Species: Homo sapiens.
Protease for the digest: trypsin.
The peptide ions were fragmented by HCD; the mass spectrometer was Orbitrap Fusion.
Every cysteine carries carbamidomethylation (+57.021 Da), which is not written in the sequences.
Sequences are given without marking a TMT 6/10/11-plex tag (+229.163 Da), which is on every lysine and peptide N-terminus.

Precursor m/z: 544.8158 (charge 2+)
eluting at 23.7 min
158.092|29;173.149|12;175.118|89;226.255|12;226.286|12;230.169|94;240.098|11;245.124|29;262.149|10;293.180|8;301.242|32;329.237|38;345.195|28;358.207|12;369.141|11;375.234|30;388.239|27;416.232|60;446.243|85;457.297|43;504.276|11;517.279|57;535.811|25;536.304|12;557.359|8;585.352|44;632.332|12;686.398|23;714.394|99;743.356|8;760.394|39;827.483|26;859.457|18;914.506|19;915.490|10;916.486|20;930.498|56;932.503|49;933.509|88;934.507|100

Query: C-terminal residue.
It is arginine (R).

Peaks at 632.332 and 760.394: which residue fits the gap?
Taking the difference yields 128.062, in agreement with glutamine (Q), residue mass 128.059.

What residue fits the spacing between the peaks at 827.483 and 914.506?
The gap comes to 87.023. The residue that fits is serine (S), residue mass 87.032.

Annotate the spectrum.
y1-17: 158.092
y1: 175.118
whole tag: 230.169
y2-17: 245.124
y2: 262.149
a1: 301.242
b1: 329.237
y3-17: 358.207
y3: 375.234
b2: 457.297
y4: 504.276
parent-18^2+: 535.811
parent-17^2+: 536.304
a3: 557.359
b3: 585.352
y5: 632.332
a4: 686.398
b4: 714.394
y6-17: 743.356
y6: 760.394
b5: 827.483
b6: 914.506

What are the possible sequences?
VQQELSR, strong, 90%

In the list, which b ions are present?
b1, b2, b3, b4, b5 and b6.

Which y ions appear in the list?
y1, y2, y3, y4, y5 and y6.

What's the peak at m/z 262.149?
The peak at m/z 262.149 comes from y2, that is, the last 2 residues (SR), charge 1+.

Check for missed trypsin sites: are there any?
No, none.